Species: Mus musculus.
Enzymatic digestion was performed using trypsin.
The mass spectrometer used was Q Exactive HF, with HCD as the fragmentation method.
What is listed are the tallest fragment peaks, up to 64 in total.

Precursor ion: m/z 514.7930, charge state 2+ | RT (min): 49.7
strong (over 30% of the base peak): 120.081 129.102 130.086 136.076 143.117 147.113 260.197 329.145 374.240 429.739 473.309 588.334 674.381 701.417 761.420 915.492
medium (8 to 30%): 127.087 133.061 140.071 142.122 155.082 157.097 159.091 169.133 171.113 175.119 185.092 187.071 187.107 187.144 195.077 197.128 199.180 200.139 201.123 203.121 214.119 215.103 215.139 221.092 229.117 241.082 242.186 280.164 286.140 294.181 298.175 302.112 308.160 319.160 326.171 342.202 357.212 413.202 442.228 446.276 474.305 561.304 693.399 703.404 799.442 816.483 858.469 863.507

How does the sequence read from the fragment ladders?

With a charge of 2+, the precursor at m/z 514.7930 amounts to 1027.571 Da as a neutral molecule.

y ladder, read from the C-terminal end, beginning with water plus a proton (19.018):
y1 147.113: +128.095 = K
y2 260.197: +113.084 = L/I
y3 446.276: +186.079 = W
y4 561.304: +115.028 = D
y5 674.381: +113.077 = L/I
y6 761.420: +87.039 = S
y7 858.469: +97.049 = P
y8 915.492: +57.023 = G
From the final y ion to the full peptide (MH+): 113.09 = L/I

We match the spectrum to LGPSLDWLK, calculated mass 1027.570 Da. These steps cannot tell L from I.

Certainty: 0.99
Ion assignments: 147.113: y1; 260.197: y2; 761.420: y6; 429.739: y7²⁺; 129.102: y1-H2O; 130.086: y1-NH3; 915.492: y8; 143.117: a2; 674.381: y5; 280.164: internal-PSL-H2O; 446.276: y3; 171.113: b2; 413.202: internal-PSLD; 159.091: imm W; 561.304: y4; 298.175: internal-PSL; 858.469: y7; 242.186: y2-H2O